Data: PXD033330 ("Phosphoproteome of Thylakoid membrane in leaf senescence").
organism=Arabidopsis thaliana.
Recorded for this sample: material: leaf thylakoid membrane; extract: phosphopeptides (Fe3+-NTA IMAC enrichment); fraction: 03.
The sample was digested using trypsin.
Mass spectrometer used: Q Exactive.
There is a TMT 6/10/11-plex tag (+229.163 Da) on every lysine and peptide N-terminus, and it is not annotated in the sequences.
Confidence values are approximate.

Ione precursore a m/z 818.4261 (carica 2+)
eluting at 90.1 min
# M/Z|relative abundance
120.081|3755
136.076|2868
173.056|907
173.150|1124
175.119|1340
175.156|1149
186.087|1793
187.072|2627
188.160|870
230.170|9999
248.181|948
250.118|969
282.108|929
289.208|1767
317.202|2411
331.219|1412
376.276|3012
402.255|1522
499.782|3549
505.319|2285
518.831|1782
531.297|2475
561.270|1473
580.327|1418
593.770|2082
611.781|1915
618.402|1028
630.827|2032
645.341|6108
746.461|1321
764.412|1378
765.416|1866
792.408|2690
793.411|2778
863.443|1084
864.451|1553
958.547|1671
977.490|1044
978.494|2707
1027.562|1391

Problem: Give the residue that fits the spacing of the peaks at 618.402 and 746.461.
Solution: Between the peaks lies a gap of 128.059, matching glutamine (Q), for which the residue mass is 128.059.

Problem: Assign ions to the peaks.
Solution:
* 376.276 = y1
* 505.319 = y2
* 618.402 = y3
* 746.461 = y4
* 958.547 = y6
* 317.202 = b1
* 1027.562 = y7-H3PO4
* 580.327 = b4-H3PO4
* 792.408 = b6-H3PO4
* 289.208 = a1
* 230.170 = cleaved tag

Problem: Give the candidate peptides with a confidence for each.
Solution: SPPS[+79.9663]PDQIEK [0.99]

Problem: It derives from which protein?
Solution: Serine/Threonine-kinase, putative (DUF1639) (At4g20300, Q8L603), residues 211 to 220 (not unique: other genes encoding it, 6).

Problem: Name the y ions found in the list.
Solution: y1, y2, y3, y4 and y6.

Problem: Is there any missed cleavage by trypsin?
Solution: No.